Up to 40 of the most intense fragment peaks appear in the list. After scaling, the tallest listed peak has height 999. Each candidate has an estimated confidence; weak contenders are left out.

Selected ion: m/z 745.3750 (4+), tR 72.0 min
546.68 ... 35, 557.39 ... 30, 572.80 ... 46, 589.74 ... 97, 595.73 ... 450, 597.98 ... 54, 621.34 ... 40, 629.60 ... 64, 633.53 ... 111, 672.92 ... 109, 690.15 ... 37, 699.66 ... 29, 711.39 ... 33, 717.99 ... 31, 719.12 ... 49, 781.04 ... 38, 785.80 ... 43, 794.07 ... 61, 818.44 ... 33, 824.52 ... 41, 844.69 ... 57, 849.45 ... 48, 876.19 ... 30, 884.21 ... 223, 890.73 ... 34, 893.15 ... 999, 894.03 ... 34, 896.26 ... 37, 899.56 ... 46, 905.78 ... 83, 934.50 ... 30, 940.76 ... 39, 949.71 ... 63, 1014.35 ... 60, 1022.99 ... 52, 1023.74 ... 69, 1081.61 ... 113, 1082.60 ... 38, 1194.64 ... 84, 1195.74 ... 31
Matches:
1) TYATALGQGAFLPTELSLPHPDTQIHAE (90%)
PTMs: none
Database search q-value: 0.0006
Residues whose order the peaks leave open: T1-Y2, A3-L6, G7-A10, E15-L16, S17-E28
Interpreted peaks:
893.15	y16++
595.73	y16+++
884.21	y16-H2O++
1081.61	b11
633.53	y17+++
672.92	y12++
589.74	y16-H2O+++
1194.64	b12
905.78	y26+++
949.71	y17++
794.07	y14++
844.69	y15++
1022.99	y18++
621.34	b6
1082.60	b11 13C
1195.74	b12 13C
934.50	b10

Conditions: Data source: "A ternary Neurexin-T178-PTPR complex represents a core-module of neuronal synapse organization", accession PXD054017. The study covers Mus musculus and Rattus norvegicus. The protein sample was treated with trypsin for digestion. The technique used to fragment the peptides was CID. Fragment masses are of low resolution, good to about 0.5 m/z.